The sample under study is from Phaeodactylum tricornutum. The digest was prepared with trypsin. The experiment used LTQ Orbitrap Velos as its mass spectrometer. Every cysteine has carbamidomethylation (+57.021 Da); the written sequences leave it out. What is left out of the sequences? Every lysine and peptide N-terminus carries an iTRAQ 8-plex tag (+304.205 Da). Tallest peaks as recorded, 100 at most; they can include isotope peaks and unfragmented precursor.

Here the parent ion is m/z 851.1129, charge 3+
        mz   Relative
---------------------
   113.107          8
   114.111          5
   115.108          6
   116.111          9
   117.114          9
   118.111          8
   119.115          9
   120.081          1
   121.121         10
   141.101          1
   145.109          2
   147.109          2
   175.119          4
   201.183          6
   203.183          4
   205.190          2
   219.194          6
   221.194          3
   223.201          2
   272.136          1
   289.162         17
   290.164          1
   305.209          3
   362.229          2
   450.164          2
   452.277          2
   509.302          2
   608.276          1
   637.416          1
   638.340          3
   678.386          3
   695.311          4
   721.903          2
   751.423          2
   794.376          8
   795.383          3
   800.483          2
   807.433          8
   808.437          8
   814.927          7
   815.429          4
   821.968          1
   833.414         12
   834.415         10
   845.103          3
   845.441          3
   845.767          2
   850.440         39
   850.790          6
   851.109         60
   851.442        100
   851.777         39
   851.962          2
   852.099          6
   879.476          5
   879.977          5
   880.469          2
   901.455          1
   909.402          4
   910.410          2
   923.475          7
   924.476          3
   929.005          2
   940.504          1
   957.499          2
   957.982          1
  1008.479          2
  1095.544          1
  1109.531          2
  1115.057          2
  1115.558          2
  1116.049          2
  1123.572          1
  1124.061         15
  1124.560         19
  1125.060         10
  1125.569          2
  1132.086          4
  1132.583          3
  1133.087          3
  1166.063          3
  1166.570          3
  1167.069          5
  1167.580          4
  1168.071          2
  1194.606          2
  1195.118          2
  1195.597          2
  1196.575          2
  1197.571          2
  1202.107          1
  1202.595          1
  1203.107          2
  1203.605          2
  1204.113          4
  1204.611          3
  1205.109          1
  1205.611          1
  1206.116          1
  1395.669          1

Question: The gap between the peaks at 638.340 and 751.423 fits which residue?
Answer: The match is leucine or isoleucine (L/I): gap 113.083, residue mass 113.084.

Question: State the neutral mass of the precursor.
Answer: 2550.317 Da, obtained as 3 × (m/z − 1.00728).

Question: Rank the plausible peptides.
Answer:
* GFELGDKSTVDVSFGDNR - very high, 99%

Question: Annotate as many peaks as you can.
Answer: 851.44: precursor^3 isotope | 851.11: precursor^3 | 851.78: precursor^3 2nd isotope | 289.16: y2 | 121.12: reporter | 117.11: reporter | 116.11: reporter | 119.12: reporter | 808.44: b5 | 113.11: reporter | 794.38: y7 | 118.11: reporter | 814.93: y12^2 | 923.48: b6 | 115.11: reporter | 114.11: reporter | 879.48: b11^2 | 879.98: b11^2 isotope | 909.40: y8 | 1132.09: b16^2 | 175.12: y1 | 815.43: y12^2 isotope | 695.31: y6 | 1132.58: b16^2 isotope | 638.34: b3 | 845.44: precursor-18^3 isotope | 678.39: b7^2 | 795.38: y7 isotope | 924.48: b6 isotope | 305.21: tag ion | 1133.09: b16^2 2nd isotope | 845.10: precursor-18^3 | 751.42: b4 | 362.23: b1 | 1196.58: y11 | 1109.53: y10 | 1008.48: y9 | 509.30: b2 | 957.50: y15^2 | 1197.57: y11 isotope | 910.41: y8 isotope | 929.01: b12^2 | 721.90: b8^2 | 1095.54: y17^2 | 1123.57: b16-17^2 | 290.16: y2 isotope | 608.28: y5 | 272.14: y2-17 | 821.97: b10^2